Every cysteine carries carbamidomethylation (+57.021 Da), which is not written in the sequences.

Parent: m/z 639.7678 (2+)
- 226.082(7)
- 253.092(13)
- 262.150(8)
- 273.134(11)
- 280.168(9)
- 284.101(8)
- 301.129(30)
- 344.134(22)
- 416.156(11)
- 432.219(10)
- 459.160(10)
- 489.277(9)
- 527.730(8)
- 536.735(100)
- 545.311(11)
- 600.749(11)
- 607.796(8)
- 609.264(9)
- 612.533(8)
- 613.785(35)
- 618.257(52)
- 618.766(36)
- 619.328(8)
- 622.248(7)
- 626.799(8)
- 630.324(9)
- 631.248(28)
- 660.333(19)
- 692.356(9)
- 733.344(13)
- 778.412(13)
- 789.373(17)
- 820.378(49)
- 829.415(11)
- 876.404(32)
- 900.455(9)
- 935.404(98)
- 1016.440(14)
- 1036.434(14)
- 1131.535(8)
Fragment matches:
- 253.092: int HD
- 344.134: b2
- 459.160: b3
- 489.277: y5
- 527.730: y10-H2O++
- 536.735: y10++
- 733.344: y7
- 820.378: y8
- 935.404: y9
Candidate: [Carbamyl]-YHDSDEATAAR
Match probability: 99%
Monoisotopic mass: 1277.5273 Da | Error: -4.9 ppm | Protein match: Deoxycytidylate deaminase (DCTD, P32321) | Residues: 132-142 | Protein's organism: Homo sapiens | Precursor neutral mass: 1277.521 Da | Residues the ladder does not order: D5-E6, A7-R11

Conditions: The specimen is from Homo sapiens. The sample: strain: BT-474; material: cultured breast cancer cells; extract: full proteome, hydrophilic strong anion exchange fractionation; fraction: 19. Proteolysis was carried out with trypsin. Note that fragmentation was by HCD.